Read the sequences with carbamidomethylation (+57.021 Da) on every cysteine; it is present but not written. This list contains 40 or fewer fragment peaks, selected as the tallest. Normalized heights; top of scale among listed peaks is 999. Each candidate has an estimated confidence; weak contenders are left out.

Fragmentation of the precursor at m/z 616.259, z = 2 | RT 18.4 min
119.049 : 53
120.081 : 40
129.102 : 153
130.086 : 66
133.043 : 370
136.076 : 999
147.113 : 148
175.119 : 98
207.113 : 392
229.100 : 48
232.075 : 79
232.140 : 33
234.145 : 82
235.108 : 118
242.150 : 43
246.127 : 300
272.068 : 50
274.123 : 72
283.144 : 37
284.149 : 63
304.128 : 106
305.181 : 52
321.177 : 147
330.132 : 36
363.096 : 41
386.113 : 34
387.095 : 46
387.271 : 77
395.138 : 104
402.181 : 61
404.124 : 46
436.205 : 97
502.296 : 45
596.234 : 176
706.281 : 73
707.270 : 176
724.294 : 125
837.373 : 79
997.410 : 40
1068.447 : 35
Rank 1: YACIQCDSSK
Confidence: firm
Close rivals: nothing close
Modifications: only the fixed ones
Molecular formula: C49H78N14O19S2
Theoretical neutral mass: 1230.5009 Da
Intensity explained: 83%
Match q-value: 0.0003
Observed mass: 1230.503 Da
Stretches of unproven order: none
Ion assignments:
| m/z | ion |
|---|---|
| 147.113 | y1 |
| 234.145 | y2 |
| 321.177 | y3 |
| 436.205 | y4 |
| 596.234 | y5 |
| 724.294 | y6 |
| 837.373 | y7 |
| 997.410 | y8 |
| 1068.447 | y9 |
| 235.108 | b2 |
| 395.138 | b3 |
| 129.102 | y1-H2O |
| 130.086 | y1-NH3 |
| 706.281 | y6-H2O |
| 707.270 | y6-NH3 |
| 207.113 | a2 |
| 232.075 | int. AC |
| 242.150 | int. IQ |
| 246.127 | int. CI-CO |
| 274.123 | int. CI |
| 363.096 | int. CDS |
| 402.181 | int. CIQ |
| 404.124 | int. QCD |
| 133.043 | imm C(cam) |
| 136.076 | imm Y |

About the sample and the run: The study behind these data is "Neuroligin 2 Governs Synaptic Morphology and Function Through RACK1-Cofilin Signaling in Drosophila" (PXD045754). Taxonomy: Drosophila melanogaster. Sample conditions: extract: affinity pull-down. The proteins had been digested by trypsin. Instrument: Q Exactive, HCD.